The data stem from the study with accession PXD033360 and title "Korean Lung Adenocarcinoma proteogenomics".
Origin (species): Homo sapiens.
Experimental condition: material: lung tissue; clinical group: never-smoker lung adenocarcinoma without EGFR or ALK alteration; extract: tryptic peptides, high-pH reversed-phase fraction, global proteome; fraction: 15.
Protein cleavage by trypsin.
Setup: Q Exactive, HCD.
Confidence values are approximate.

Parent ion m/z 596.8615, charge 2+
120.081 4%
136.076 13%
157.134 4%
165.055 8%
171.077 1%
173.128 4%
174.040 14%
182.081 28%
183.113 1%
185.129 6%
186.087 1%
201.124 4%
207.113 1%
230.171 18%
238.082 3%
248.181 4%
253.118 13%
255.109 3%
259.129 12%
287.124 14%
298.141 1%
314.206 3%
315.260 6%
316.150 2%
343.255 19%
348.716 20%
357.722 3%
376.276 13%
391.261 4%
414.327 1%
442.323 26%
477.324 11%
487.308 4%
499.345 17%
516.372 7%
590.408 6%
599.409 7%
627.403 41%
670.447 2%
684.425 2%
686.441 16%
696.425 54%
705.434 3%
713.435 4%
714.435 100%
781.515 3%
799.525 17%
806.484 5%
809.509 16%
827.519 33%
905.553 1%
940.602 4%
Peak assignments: 136.076: imm. Y, 157.134: internal IA-CO, 173.128: internal SI-CO, 182.081: y1, 183.113: internal SI-H2O, 185.129: internal IA, 186.087: internal GQ, 201.124: internal SI, 230.171: tag ion, 253.118: y2, 314.206: internal SII, 315.260: a1, 343.255: b1, 414.327: a2, 442.323: b2, 499.345: b3, 599.409: a4, 627.403: b4, 686.441: a5, 696.425: b5-H2O, 714.435: b5, 799.525: a6, 809.509: b6-H2O, 827.519: b6, 940.602: b7
Sequence: (+229.16)-LVGQSIIAY (prob. 99%)
Modifications: a TMT 6/10/11-plex tag on the N-terminus | Molecular formula: C53[13C]4H94N11[15N]O15 | Intensity explained: 74% | Protein match: Coatomer subunit alpha (COPA, P53621) | Location: 620-628 | Precursor neutral mass: 1191.708 Da | Cleavage: one end was not made by the enzyme | Order taken from the database: none